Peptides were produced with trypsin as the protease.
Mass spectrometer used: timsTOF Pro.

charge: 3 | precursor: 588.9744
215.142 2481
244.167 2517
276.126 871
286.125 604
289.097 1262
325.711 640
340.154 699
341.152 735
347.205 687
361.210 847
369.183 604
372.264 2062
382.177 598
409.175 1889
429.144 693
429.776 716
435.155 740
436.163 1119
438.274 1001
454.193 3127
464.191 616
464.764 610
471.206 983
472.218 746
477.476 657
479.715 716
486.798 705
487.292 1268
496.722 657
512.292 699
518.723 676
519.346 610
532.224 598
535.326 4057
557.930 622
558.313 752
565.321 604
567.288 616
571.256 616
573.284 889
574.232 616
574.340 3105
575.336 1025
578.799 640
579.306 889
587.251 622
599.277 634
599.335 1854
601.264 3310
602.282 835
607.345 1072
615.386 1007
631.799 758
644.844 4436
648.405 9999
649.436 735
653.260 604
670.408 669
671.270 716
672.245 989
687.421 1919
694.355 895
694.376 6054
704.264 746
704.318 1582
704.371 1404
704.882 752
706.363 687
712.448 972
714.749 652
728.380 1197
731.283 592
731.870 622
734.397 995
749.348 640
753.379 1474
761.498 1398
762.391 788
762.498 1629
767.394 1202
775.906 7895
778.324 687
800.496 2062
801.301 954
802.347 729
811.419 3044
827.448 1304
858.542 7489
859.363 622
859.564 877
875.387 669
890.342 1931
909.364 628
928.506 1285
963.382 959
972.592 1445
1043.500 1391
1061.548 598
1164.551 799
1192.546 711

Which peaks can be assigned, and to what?
244.167 y2, 372.264 y3, 535.326 y4, 648.405 y5, 761.498 y6, 858.542 y7, 429.776 y7^2, 972.592 y8, 486.798 y8^2, 704.371 y11^2, 753.379 y12-NH3^2, 340.154 b3-H2O, 454.193 b4-H2O, 601.264 b5-H2O, 890.342 b7-NH3, 215.142 a2, 436.163 int. NFC(+71.04), 438.274 int. NPII, 487.292 int. PIIY, 615.386 int. PIIYK

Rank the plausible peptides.
ELDNFC(+71.04)NPIIYKPK - very high